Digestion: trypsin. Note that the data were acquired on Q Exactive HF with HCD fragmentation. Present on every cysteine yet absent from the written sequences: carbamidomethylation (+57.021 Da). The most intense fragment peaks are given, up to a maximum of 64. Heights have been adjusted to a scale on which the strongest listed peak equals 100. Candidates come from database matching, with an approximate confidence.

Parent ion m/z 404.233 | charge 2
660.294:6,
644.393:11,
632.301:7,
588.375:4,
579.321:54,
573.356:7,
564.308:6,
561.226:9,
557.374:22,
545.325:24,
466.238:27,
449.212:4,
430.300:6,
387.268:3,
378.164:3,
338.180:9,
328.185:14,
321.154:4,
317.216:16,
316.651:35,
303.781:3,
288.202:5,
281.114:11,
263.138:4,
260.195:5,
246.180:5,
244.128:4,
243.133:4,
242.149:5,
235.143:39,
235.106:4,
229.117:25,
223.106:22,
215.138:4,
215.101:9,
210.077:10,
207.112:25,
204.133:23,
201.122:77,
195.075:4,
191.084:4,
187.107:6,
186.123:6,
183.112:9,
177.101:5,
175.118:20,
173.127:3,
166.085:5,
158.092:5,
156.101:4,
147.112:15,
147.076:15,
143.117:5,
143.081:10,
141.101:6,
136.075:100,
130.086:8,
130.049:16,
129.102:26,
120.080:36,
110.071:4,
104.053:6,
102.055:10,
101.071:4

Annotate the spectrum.
y1 +K = 147.11 | y2 +G = 204.13 | y3 +L = 317.22 | y4 +I = 430.30 | y5 +D = 545.33 | y6 +V = 644.39 | b2 +YV = 263.14 | b3 +D = 378.16 | y1-H2O = 129.10 | y1-NH3 = 130.09 | y2-H2O = 186.12 | y2-NH3 = 187.11 | a2 = 235.14 | VDI internal = 328.19 | imm. Y = 136.08

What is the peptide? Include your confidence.
YVDILGK (near certain)

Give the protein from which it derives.
Regucalcin (LOC116305992, A0A6P8IXH6, Actinia tenebrosa), residues 31 to 37.